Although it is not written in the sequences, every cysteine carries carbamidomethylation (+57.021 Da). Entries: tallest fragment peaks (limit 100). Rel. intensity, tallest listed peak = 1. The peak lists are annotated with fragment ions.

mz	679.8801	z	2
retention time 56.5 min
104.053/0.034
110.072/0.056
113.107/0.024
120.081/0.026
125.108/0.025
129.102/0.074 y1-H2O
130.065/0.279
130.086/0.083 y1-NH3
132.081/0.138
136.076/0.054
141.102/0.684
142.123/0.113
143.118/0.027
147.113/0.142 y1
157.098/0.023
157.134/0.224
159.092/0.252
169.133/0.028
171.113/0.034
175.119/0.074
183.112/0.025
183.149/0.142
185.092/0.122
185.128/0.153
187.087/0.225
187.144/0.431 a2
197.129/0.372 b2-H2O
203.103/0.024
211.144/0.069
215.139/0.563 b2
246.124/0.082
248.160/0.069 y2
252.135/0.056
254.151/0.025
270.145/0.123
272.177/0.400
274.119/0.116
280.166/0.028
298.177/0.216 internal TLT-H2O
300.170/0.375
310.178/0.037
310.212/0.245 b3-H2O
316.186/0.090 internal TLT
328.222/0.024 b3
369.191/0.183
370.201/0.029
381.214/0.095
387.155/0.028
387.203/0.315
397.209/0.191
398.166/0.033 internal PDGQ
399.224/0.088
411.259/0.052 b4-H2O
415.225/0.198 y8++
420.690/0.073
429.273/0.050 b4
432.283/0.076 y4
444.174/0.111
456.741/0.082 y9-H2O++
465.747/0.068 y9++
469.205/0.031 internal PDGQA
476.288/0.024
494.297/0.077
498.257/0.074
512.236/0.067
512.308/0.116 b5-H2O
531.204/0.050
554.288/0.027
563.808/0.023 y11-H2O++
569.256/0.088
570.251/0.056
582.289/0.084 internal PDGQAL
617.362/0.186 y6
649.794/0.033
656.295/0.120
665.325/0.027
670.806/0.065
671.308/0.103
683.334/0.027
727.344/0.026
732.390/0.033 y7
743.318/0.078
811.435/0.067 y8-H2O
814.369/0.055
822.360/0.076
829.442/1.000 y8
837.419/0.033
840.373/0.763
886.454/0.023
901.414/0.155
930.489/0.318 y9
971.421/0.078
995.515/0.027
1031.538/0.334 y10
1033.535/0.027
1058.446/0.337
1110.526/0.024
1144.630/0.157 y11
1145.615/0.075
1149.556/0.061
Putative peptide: LTLTTPDGQALTK, confident, 99%
Mods: none | Formula: C59H103N15O21 | Calculated mass: 1357.7453 Da | Protein's organism: Paracoccus denitrificans | Precursor neutral mass: 1357.746 Da | Order not shown by the fragments: L1-T2, G8-Q9, A10-L11

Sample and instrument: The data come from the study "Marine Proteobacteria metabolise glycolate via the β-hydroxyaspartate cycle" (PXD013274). The biological source of the sample is Paracoccus denitrificans PD1222. Sample conditions: strain: PD1222; material: cells; time: mid-exponential phase; extract: SDS lysate, tryptic peptides (SP3). Cleavage enzyme: trypsin. Source instrument: Q Exactive.